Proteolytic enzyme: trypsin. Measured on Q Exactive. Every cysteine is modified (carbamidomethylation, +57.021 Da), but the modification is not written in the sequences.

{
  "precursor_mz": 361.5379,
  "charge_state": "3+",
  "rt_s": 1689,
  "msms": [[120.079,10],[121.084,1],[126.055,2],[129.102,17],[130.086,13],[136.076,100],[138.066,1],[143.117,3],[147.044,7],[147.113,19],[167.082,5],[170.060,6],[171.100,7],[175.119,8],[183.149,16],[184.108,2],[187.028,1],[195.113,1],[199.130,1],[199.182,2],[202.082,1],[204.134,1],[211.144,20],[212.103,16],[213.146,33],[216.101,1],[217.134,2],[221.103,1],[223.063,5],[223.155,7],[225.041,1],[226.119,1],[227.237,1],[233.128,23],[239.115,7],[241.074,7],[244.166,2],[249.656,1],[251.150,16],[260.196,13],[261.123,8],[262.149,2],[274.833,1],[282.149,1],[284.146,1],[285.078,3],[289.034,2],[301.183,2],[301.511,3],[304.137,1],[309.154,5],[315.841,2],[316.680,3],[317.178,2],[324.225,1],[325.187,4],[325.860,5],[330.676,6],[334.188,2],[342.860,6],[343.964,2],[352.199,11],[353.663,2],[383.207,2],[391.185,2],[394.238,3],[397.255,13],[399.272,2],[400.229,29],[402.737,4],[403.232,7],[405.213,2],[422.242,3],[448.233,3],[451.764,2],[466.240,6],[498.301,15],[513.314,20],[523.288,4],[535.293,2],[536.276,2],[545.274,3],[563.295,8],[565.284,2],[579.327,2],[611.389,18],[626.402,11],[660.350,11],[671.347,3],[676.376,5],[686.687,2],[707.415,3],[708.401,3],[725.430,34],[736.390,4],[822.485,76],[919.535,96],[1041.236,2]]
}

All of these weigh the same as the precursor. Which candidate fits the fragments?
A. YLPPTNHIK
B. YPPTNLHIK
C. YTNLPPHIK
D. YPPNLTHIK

Option D.

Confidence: 0.99
Identified fragments: {"y1-18": 129.102, "y1-17": 130.086, "immonium Y": 136.076, "y1": 147.113, "internal PN-28": 184.108, "internal PP": 195.113, "y3^2": 199.130, "internal PN": 212.103, "internal TH-18": 221.103, "internal HI-28": 223.155, "a2": 233.128, "internal TH": 239.115, "y4^2": 249.656, "internal HI": 251.150, "y2": 260.196, "b2": 261.123, "y7^3": 274.833, "internal PPN": 309.154, "internal PNL": 325.187, "internal LTH-18": 334.188, "internal LTH": 352.199, "y3": 397.255, "y7-18^2": 402.737, "y7-17^2": 403.232, "internal PPNL": 422.242, "y8-17^2": 451.764, "internal NLTH": 466.240, "y4": 498.301, "internal PPNLT": 523.288, "internal PNLTH": 563.295, "y5": 611.389, "internal PPNLTH": 660.350, "internal PNLTHI": 676.376, "y6-18": 707.415, "y6-17": 708.401, "y6": 725.430, "y7": 822.485, "y8": 919.535}